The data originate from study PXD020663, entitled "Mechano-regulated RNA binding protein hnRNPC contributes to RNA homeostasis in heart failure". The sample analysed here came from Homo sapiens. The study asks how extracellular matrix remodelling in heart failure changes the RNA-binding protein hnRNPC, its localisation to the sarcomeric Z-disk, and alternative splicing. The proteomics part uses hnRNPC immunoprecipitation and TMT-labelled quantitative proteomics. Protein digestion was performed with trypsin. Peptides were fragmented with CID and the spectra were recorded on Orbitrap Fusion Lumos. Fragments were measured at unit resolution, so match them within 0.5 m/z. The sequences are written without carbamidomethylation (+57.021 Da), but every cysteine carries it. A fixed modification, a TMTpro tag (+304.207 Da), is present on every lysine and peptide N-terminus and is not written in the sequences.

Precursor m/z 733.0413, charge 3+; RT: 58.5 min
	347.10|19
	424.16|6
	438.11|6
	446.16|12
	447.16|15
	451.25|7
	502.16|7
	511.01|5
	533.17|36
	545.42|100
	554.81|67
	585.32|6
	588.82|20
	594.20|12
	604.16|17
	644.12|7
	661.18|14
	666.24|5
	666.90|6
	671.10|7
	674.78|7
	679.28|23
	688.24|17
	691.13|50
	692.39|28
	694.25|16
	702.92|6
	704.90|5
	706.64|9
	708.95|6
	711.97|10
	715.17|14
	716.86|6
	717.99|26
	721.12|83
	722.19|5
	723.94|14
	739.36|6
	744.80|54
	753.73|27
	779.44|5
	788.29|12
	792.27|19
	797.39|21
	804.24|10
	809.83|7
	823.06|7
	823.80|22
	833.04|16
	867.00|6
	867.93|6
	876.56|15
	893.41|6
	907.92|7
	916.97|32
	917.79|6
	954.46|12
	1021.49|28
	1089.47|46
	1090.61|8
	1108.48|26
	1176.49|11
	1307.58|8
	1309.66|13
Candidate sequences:
1) DIQMTQSPSTLSASVGDR (prob. 99%)
PTMs: only the fixed ones | Molecular formula: C84[13C]7H154N24[15N]2O34S | Calculated mass: 2196.1017 Da | Precursor error: +0.2 ppm | Matched intensity: 66% | Cleavages seen: 12 of 17 | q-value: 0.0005 | Observed mass: 2196.102 Da
Interpreted peaks: [(347.10, "y3"), (446.16, "y4"), (447.16, "b5++"), (533.17, "y5"), (545.42, "y11++"), (554.81, "b7++"), (588.82, "y12++"), (604.16, "y6"), (661.18, "b3"), (688.24, "b10-H2O++"), (691.13, "y7"), (694.25, "y14-H2O++"), (744.80, "b11-H2O++"), (753.73, "b11++"), (788.29, "b12-H2O++"), (792.27, "b4"), (797.39, "b12++"), (804.24, "y8"), (823.80, "b13-H2O++ or y16-H2O++"), (833.04, "y16++ or b13++"), (876.56, "b14++"), (893.41, "b5"), (916.97, "b15-H2O++"), (954.46, "b16++"), (1021.49, "b6"), (1089.47, "y11"), (1090.61, "y11 iso1"), (1108.48, "b7"), (1176.49, "y12")]